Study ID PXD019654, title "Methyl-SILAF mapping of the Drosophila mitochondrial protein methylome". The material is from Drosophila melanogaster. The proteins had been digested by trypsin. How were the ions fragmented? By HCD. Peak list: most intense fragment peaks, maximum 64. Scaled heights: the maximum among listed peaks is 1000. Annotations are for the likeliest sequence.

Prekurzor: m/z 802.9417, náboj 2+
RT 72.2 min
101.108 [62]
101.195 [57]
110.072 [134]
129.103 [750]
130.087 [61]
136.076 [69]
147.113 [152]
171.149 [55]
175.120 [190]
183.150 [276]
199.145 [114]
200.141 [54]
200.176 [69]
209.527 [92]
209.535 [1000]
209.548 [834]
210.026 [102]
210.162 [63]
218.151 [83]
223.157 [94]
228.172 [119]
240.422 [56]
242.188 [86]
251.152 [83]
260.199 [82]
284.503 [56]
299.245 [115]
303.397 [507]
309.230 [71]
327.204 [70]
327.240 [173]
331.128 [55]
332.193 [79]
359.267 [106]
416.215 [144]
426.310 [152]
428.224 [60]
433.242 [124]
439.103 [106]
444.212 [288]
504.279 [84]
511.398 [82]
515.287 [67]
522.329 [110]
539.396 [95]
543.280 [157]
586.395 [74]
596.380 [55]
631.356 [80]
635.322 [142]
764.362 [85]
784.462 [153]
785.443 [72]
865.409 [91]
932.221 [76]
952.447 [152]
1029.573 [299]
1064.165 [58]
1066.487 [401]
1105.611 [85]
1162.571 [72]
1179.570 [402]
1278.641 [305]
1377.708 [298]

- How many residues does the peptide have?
  Number of residues: 15.

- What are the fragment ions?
  147.113 y1
218.151 y2
332.193 y3
433.242 y4
504.279 y5
635.322 y6
764.362 y7
865.409 y8
952.447 y9
1066.487 y10
1179.570 y11
1278.641 y12
1377.708 y13
228.172 b2
327.240 b3
426.310 b4
539.396 b5
129.103 y1-18
130.087 y1-17
200.141 y2-18
416.215 y4-17
210.162 b2-18
309.230 b3-18
101.108 a1
200.176 a2
299.245 a3
511.398 a5
327.204 int VLN

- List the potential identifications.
  KVVVLNSTEMATNAK (very strong)